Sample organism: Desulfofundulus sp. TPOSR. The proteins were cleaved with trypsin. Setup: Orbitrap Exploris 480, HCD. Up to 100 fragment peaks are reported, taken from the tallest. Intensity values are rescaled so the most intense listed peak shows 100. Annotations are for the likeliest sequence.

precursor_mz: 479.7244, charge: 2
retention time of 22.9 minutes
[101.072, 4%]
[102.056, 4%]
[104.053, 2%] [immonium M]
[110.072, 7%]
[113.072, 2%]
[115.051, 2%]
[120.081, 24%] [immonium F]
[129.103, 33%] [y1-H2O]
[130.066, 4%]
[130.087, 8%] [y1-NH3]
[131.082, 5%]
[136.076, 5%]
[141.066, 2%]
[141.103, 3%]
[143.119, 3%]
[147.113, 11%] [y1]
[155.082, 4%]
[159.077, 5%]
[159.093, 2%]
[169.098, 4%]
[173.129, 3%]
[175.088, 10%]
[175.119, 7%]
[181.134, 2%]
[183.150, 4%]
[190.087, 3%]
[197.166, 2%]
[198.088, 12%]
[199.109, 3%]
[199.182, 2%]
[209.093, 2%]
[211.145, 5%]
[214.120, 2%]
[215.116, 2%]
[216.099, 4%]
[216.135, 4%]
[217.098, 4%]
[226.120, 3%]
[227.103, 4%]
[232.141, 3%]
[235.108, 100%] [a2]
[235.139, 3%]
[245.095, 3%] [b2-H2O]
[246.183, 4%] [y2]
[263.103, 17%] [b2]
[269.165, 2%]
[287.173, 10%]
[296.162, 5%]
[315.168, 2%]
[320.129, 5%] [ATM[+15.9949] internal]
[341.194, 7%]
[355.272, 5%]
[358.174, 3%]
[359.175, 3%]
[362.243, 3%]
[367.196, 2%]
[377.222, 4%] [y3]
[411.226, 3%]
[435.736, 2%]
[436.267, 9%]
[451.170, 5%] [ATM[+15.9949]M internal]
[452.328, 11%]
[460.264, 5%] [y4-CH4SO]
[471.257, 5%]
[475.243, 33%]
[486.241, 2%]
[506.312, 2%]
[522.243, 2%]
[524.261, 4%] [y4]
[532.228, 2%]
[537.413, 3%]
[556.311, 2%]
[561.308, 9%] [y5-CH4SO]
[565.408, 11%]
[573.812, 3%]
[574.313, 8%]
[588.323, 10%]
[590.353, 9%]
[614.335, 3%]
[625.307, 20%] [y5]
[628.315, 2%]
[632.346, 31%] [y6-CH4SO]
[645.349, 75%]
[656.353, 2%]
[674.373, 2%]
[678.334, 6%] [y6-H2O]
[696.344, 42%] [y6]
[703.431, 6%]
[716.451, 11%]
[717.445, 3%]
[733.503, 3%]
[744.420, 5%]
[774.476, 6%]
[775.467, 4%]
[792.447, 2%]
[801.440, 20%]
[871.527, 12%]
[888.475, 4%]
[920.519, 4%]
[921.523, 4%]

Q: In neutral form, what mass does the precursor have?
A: 957.434 Da, obtained as 2 × (m/z − 1.00728).

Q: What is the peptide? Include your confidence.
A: DFATM[+15.9949]MVK
P(correct): 0.95
Alternatives: -
Probably mixed in: ASGVGIGWGR/2 at m/z 480.26, with b2 159.077, y1 175.119, b3 216.099, y2 232.141, b4 315.168, y4 475.243, y5 588.323, y6 645.349, y7 744.420, y8 801.440, y9 888.475